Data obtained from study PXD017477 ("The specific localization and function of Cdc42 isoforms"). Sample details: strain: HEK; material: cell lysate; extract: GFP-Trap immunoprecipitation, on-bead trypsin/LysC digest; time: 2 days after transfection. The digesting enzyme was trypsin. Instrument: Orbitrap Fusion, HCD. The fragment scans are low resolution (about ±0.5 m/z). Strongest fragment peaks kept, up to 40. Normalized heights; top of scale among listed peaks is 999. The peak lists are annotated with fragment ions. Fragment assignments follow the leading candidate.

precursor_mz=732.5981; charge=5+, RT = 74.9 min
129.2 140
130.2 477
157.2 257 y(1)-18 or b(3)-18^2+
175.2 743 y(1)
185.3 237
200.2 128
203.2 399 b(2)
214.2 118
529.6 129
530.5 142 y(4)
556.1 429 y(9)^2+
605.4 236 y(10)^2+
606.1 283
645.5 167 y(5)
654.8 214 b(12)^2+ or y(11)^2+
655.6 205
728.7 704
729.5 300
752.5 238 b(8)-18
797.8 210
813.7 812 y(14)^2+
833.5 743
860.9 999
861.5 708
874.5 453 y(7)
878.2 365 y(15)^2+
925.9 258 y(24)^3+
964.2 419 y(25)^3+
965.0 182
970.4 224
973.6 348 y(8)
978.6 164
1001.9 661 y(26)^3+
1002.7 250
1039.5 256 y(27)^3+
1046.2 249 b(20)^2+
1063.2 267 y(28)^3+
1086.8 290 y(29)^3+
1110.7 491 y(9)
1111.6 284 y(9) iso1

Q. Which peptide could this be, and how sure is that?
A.
- TTQAAAIIDHERIALGNEEGLFVVHVTKDEIIR (firm)